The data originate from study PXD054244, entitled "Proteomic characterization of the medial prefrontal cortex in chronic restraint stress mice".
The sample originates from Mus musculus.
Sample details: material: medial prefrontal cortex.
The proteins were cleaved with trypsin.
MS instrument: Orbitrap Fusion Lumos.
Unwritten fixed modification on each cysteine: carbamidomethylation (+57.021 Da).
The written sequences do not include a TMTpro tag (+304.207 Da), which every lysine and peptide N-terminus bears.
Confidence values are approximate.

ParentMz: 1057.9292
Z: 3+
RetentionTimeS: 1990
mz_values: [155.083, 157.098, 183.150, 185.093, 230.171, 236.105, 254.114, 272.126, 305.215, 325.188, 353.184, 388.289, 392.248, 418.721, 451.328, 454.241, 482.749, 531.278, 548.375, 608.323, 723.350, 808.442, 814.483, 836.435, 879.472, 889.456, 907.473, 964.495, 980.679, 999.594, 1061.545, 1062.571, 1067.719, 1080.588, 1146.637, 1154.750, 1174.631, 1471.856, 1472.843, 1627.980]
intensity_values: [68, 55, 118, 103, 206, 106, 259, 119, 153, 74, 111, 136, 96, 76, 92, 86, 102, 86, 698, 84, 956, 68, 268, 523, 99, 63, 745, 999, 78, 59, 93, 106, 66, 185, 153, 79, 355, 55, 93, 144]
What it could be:
* SSEDLAGPLPSSVPSSTTSSKPK, 0.99
Mods: only the fixed ones
Formula: C119[13C]21H234N28[15N]6O47
Theoretical neutral mass: 3170.7492 Da
Precursor mass error: +5.2 ppm
Intensity explained: 77%
Bond coverage: 13 of 22
Taxon: Mus musculus
Peak annotations: 964.50 is b7; 723.35 is b4; 907.47 is b6; 548.38 is y2; 836.44 is b5; 1174.63 is b9; 814.48 is y10(2+); 254.11 is internal-PSS-H2O; 1146.64 is a9; 305.22 is whole tag; 272.13 is internal-PSS; 185.09 is internal-PS; 879.47 is a6; 392.25 is b1; 1061.55 is b8; 608.32 is b3; 1154.75 is y5; 980.68 is y3; 155.08 is internal-GP; 808.44 is a5; 1067.72 is y4; 889.46 is b6-H2O; 157.10 is internal-PS-CO